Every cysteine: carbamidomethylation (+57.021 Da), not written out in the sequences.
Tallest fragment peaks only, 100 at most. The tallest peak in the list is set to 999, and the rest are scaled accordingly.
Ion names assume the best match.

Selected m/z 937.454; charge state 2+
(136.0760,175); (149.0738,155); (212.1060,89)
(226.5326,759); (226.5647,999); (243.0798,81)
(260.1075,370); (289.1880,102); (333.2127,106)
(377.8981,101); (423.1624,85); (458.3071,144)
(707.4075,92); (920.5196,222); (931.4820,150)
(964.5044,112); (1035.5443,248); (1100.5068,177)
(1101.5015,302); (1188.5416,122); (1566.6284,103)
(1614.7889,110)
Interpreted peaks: y3 at 289.1880, y7 at 707.4075, y9 at 964.5044, y10 at 1035.5443, y15 at 1614.7889, b2 at 260.1075, b3 at 423.1624, b2-NH3 at 243.0798, Imm-Y at 136.0760
Proposed sequence: MQYDTSLAEQAYALAAK
Confidence in the match: 0.90
Modified residues: none; Theoretical neutral mass: 1872.8928 Da; Share of listed intensity explained: 29%; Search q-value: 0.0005; Neutral mass: 1872.893 Da

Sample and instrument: The sample was obtained from Fomitopsis pinicola. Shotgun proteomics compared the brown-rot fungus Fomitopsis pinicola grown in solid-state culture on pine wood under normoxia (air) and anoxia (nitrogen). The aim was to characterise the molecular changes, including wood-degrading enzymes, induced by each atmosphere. Peptides were generated by digestion with trypsin. Recorded on Orbitrap Exploris 480.